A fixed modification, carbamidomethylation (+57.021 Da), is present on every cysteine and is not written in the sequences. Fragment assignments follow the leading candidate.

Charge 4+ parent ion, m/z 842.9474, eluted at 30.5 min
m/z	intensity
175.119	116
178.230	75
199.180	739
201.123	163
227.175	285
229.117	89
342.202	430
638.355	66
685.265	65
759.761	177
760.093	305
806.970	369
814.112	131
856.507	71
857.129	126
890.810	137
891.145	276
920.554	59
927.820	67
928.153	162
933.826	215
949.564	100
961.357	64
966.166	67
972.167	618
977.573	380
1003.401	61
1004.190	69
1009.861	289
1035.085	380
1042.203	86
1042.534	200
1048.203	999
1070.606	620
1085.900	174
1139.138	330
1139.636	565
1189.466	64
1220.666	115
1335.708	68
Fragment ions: 1048.20: y(27)^3; 199.18: a(2); 1070.61: y(19)^2; 972.17: y(25)^3; 1139.64: y(20)^2 13C; 342.20: b(3); 1035.09: y(18)^2; 977.57: y(17)^2; 806.97: y(13)^2; 1139.14: y(20)^2; 760.09: y(20)^3 13C; 1009.86: y(26)^3; 227.18: b(2); 891.15: y(23)^3 13C; 933.83: y(24)^3; 759.76: y(20)^3; 1085.90: y(28)^3; 201.12: internal SI; 890.81: y(23)^3; 814.11: y(21)^3; 857.13: y(22)^3; 175.12: y(1); 1220.67: y(21)^2; 229.12: internal LD; 856.51: y(14)^2; 1335.71: y(23)^2; 920.55: y(15)^2
Peptide call: LLDIDETEYHADGGKVPIKWMALESILRR
Conf.: high, 99%
Elemental formula: C151H242N40O45S; Share of listed intensity explained: 88%; Bond coverage: 16 of 28; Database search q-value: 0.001; Protein's organism: Homo sapiens; Precursor neutral mass: 3367.760 Da; Residues whose order the peaks leave open: P17-R28

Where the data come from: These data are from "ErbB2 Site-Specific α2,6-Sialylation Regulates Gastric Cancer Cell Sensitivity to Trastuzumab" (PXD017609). The sample derives from Homo sapiens. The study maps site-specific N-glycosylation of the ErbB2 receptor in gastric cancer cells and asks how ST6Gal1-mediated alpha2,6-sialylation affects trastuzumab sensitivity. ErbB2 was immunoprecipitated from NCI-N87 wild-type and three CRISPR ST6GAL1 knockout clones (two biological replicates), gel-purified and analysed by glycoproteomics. Sample conditions: material: ErbB2 immunoprecipitate, gel band. Proteolysis: trypsin. Spectra were recorded on Orbitrap Fusion using HCD fragmentation.